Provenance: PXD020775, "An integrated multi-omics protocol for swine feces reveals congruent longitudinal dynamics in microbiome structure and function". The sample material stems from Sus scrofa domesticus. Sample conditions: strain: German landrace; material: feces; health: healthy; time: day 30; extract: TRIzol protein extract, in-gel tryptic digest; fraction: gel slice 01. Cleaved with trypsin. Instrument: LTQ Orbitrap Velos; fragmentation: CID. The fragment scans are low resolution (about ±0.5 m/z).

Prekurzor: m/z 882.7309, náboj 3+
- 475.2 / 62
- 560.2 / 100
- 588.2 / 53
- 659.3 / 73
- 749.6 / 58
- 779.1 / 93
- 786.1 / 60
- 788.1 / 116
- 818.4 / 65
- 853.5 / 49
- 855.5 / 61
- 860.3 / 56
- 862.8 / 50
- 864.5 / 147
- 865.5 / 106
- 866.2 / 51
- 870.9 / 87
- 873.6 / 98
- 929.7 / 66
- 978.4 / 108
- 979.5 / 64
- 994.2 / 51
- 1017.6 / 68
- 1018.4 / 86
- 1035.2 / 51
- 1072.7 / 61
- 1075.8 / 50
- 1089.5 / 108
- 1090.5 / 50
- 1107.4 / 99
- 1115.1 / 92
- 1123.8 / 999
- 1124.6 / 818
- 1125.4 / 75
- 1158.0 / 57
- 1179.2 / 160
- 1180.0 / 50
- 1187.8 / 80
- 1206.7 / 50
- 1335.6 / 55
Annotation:
- y5, 560.2
- y6, 659.3
- y7, 788.1
- y10, 1089.5
- y18^2+, 1018.4
- y20^2+, 1123.8
- y21^2+, 1187.8
- b14^2+, 779.1
- b17^2+, 929.7
- y20-18^2+, 1115.1
- y21-18^2+, 1179.2
- y10 iso1, 1090.5
ID: GTLQPDNTHSDEFDSDVEVGDLQK
Conf.: 85%
Modified residues: none | Calculated monoisotopic mass: 2645.1729 Da | Precursor error: -0.8 ppm | Matched intensity: 43% | Backbone bonds with an ion: 7 of 23 | Precursor neutral mass: 2645.171 Da